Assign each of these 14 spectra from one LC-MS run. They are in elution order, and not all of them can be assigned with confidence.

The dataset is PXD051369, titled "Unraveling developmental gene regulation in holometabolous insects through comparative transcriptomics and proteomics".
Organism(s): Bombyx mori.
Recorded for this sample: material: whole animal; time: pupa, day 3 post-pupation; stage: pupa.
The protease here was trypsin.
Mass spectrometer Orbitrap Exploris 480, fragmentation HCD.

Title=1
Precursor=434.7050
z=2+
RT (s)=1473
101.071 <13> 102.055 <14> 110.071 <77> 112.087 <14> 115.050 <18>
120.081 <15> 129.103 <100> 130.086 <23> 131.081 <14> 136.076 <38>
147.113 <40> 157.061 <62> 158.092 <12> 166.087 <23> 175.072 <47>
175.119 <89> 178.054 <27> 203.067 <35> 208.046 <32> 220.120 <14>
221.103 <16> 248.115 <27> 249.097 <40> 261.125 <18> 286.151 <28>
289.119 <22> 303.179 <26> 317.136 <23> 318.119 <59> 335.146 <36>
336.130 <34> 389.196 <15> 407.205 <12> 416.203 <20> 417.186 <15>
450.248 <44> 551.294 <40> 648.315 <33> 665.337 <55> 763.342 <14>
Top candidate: SDNTFQR isolated at M+1 99%
Molecular formula: C35H54N12O14; Explained intensity: 36%
Fragment matches:
  175.12 y1
  303.18 y2
  450.25 y3
  551.29 y4
  665.34 y5
  203.07 b2
  158.09 y1-NH3
  286.15 y2-NH3
  648.32 y5-NH3
  763.34 y6-NH3
  175.07 a2
  101.07 Imm-Q
  112.09 Imm-R-NH3
  120.08 Imm-F

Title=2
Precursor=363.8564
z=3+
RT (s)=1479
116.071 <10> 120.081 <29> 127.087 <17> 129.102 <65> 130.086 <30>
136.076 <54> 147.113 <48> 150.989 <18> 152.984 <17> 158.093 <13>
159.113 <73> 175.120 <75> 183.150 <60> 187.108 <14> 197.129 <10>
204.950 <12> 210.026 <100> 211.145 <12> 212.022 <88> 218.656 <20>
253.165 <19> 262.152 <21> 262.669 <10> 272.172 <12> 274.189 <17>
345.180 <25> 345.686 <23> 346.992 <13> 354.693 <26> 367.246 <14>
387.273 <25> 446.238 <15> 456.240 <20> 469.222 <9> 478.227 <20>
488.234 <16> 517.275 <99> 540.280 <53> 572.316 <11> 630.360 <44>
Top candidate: IRPPM[+15.9949]SESR isolated at M+1 98%
Molecular formula: C44H77N15O15S; Explained intensity: 17%
Fragment matches:
  175.12 y1
  262.15 y2
  478.23 y4
  488.23 y8^2
  367.25 b3
  158.09 y1-NH3
  456.24 y8-CH4SO^2
  253.17 b2-NH3
  127.09 b2-NH3^2

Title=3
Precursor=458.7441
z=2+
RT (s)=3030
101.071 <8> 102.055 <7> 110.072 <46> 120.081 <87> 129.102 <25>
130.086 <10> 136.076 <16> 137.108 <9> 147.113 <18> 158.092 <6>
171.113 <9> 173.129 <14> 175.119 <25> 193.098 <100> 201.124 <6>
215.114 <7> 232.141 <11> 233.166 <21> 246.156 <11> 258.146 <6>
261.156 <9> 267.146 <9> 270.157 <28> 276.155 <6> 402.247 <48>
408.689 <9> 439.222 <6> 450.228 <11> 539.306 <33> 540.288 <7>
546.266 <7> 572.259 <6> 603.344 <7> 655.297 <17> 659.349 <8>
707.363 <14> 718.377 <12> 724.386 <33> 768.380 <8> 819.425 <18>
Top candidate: PTDEIVSR 85%
Molecular formula: C38H65N11O15; Explained intensity: 13%
Fragment matches:
  175.12 y1
  603.34 y5
  718.38 y6
  819.43 y7
  158.09 y1-NH3
  171.11 a2
  450.23 prec-NH3^2
  102.06 Imm-E

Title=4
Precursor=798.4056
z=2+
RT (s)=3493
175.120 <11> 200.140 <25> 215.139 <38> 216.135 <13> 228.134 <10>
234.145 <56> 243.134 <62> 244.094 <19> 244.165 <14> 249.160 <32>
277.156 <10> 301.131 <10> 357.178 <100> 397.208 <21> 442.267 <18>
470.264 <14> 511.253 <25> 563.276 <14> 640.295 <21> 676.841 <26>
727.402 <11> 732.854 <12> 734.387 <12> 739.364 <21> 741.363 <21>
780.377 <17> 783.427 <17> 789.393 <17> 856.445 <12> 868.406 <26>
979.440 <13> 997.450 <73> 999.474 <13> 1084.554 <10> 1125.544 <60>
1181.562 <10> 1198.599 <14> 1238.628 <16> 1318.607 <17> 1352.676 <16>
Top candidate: IENLKEEVENYSK isolated at M+1 99%
Molecular formula: C69H111N17O26; Explained intensity: 84%
Fragment matches:
  234.15 y2
  397.21 y3
  511.25 y4
  640.30 y5
  739.36 y6
  868.41 y7
  997.45 y8
  1125.54 y9
  563.28 y9^2
  1238.63 y10
  1352.68 y11
  676.84 y11^2
  741.36 y12^2
  243.13 b2
  357.18 b3
  470.26 b4
  727.40 b6
  856.45 b7
  1084.55 b9
  1198.60 b10
  216.14 y2-H2O
  979.44 y8-H2O
  732.85 y12-NH3^2
  1181.56 b10-NH3
  215.14 a2
  442.27 a4
  789.39 prec-NH3^2
  200.14 int(NL-CO)
  228.13 int(NL)
  244.09 int(EN)

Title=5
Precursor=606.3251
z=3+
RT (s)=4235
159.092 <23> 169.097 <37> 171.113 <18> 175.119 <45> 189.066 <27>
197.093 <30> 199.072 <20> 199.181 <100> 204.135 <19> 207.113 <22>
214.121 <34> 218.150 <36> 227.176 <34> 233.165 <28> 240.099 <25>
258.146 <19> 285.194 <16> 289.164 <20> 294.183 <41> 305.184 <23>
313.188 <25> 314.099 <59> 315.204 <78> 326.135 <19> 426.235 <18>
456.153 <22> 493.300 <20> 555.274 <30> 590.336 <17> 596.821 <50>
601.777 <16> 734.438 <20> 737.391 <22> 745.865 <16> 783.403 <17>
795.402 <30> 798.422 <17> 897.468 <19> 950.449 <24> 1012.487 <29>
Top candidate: IIVNDLDHLHEEIQK isolated at M+1 60%
Fragment matches:
  783.40 y6
  745.87 y12^2
  795.40 y13^2
  227.18 b2
  258.15 y2-NH3
  199.18 a2

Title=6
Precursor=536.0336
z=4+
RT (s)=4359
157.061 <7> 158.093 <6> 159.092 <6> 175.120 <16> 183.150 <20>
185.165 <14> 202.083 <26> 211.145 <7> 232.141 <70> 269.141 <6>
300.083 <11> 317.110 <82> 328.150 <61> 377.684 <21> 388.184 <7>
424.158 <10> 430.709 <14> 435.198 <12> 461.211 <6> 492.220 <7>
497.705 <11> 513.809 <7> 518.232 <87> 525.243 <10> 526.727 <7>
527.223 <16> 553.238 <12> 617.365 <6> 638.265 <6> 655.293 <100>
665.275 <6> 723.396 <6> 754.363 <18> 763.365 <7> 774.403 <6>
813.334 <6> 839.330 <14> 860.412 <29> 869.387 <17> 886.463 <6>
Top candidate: unidentified

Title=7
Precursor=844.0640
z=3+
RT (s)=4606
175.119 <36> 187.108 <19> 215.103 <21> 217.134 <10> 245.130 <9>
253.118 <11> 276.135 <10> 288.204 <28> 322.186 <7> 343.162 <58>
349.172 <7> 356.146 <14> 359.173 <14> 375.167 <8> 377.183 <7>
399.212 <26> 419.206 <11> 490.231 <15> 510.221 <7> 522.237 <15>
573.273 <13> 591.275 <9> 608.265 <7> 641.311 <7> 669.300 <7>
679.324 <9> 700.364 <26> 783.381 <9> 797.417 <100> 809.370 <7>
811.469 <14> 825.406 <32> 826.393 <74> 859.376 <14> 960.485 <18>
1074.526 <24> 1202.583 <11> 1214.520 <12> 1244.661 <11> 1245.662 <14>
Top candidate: WDC[+57.0215]KPATPEEIQNYPPAEDLR isolated at M+1 90%
Molecular formula: C111H165N29O37S; Explained intensity: 43%
Fragment matches:
  175.12 y1
  288.20 y2
  700.36 y6
  797.42 y7
  399.21 y7^2
  960.49 y8
  1074.53 y9
  1202.58 y10
  859.38 b7
  1214.52 b10
  356.15 int(PEE)
  375.17 int(NYP)
  510.22 int(PPAED)

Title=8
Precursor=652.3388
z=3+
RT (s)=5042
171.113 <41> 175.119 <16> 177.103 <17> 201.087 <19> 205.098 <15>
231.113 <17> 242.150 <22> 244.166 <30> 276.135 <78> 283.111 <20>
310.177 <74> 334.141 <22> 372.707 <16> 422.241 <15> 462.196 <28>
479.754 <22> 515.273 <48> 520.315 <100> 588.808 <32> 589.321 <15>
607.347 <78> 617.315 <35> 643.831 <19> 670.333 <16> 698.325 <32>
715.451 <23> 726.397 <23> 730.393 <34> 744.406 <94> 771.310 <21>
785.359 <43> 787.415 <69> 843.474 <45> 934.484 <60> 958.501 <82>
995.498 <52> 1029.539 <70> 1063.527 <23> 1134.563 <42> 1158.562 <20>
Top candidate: MNGDKN[-17.0265]QINEIVNNLKK 15%; MN[-17.0265]GDKNQINEIVNNLKK 10%; MNGDKNQ[-17.0265]INEIVNNLKK 5%
Fragment matches, assuming the first:
  715.45 y6
  771.31 b7

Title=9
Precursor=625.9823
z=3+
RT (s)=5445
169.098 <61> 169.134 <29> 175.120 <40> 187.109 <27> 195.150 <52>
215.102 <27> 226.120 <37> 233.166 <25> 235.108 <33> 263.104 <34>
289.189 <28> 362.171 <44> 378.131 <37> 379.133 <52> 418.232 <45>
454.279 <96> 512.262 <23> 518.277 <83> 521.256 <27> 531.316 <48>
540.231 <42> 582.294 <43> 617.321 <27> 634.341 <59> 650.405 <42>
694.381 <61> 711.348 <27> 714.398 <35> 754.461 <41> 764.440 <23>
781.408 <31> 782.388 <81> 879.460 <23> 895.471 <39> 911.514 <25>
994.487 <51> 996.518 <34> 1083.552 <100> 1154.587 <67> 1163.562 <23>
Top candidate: KFNMLFTN[+0.9840]GQYIEAAK 90%
Molecular formula: C86H130N20O25S; Explained intensity: 23%
Fragment matches:
  289.19 y3
  418.23 y4
  531.32 y5
  694.38 y6
  879.46 y8
  994.49 y9
  521.26 b4
  634.34 b5
  781.41 b6
  617.32 b5-NH3

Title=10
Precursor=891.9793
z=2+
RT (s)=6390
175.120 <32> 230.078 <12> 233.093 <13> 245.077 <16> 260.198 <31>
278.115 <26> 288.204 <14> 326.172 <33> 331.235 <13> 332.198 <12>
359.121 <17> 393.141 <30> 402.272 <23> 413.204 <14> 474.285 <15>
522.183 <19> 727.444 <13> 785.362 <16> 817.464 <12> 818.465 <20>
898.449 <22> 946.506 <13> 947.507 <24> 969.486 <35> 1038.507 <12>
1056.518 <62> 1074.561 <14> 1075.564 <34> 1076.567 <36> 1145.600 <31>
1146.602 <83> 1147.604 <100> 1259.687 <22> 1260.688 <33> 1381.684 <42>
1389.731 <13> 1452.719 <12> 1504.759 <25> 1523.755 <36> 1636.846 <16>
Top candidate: C[+39.9949]RLEGSVLASPLDAALK 70%
Fragment matches:
  260.20 y2
  331.24 y3
  402.27 y4
  727.44 y7
  785.36 b7
  898.45 b8
  969.49 b9
  1056.52 b10
  1381.68 b13
  1452.72 b14
  1523.76 b15
  1636.85 b16
  1038.51 b10-H2O
  326.17 int(PLD)
  413.20 int(SPLD)

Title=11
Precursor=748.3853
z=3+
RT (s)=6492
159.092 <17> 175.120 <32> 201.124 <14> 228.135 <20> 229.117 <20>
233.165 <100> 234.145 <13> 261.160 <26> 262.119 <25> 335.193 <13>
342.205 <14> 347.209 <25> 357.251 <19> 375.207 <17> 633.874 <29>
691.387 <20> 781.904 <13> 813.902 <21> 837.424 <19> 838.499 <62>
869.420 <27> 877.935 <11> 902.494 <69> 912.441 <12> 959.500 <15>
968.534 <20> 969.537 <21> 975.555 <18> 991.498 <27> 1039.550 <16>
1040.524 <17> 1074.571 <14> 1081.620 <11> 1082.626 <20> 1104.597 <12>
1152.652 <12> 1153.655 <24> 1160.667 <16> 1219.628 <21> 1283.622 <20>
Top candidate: IFGGIQTEIDEHPWM[+15.9949]ALLR isolated at M+1 80%; IFGGIQTEIDEHPW[+15.9949]MALLR isolated at M+1 10%
Fragment matches, assuming the first:
  175.12 y1
  902.49 y7
  1039.55 y8
  1283.62 y10
  813.90 y13^2
  877.94 y14^2
  991.50 y17^2
  261.16 b2
  375.21 b4
  838.50 y7-CH4SO
  975.56 y8-CH4SO
  1104.60 y9-CH4SO
  1219.63 y10-CH4SO
  781.90 y13-CH4SO^2
  869.42 y14-NH3^2
  959.50 y17-CH4SO^2
  233.17 a2
  347.21 a4
  201.12 int(ID-CO)
  228.14 int(GGI)
  229.12 int(ID)
  262.12 int(FGG)
  159.09 Imm-W

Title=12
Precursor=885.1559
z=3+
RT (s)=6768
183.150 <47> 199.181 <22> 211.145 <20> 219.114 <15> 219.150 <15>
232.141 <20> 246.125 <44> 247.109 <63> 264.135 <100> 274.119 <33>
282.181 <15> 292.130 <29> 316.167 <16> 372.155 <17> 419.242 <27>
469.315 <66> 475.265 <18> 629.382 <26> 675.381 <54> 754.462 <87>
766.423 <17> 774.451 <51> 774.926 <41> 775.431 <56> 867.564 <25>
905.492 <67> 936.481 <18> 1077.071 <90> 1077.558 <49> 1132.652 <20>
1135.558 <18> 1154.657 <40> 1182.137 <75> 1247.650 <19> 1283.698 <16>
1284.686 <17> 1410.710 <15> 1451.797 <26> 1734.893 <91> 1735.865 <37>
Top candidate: VFSVSTAVLAAGPPAEGTELPVNLVGR isolated at M+2 60%
Fragment matches:
  232.14 y2
  754.46 y7
  1154.66 y11
  1283.70 y12
  1451.80 y14
  774.93 y15^2
  316.17 b3-H2O
  219.15 a2
  775.43 y15^2 13C

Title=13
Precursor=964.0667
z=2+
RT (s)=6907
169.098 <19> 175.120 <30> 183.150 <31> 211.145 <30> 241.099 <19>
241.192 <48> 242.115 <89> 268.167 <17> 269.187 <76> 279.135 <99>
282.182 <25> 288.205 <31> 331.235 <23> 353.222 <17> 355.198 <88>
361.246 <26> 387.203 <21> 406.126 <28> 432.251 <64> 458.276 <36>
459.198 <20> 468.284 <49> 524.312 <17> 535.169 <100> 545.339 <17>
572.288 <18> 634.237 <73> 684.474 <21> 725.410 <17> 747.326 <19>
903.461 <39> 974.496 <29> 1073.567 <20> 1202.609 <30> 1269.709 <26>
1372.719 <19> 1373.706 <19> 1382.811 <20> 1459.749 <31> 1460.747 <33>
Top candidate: [+42.0106]-LLYLLDELNNPLITLK 40%
Fragment matches:
  361.25 y3
  684.47 y6
  1269.71 y11
  269.19 b2
  432.25 b3
  545.34 b4
  241.19 a2

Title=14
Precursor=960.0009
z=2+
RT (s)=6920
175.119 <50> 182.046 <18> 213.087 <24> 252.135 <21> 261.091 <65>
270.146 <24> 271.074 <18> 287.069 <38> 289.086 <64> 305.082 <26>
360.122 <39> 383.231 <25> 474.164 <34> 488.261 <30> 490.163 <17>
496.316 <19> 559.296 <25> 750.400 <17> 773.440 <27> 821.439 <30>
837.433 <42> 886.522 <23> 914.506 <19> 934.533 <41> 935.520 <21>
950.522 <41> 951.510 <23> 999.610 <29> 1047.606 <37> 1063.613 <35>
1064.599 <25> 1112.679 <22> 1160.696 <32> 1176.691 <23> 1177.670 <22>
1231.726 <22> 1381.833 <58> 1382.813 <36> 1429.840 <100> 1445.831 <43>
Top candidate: [+42.0106]-DMANPTALLLSAIM[+15.9949]MLR 60%; [+42.0106]-DMANPTALLLSAIMM[+15.9949]LR 30%
Fragment matches, assuming the first:
  175.12 y1
  750.40 y6
  837.43 y7
  950.52 y8
  1063.61 y9
  1176.69 y10
  1445.83 y13
  289.09 b2
  360.12 b3
  474.16 b4
  773.44 y7-CH4SO
  886.52 y8-CH4SO
  999.61 y9-CH4SO
  1381.83 y13-CH4SO
  271.07 b2-H2O
  261.09 a2
  252.14 int(PTA-H2O)
  270.15 int(PTA)
  383.23 int(PTAL)
  496.32 int(PTALL)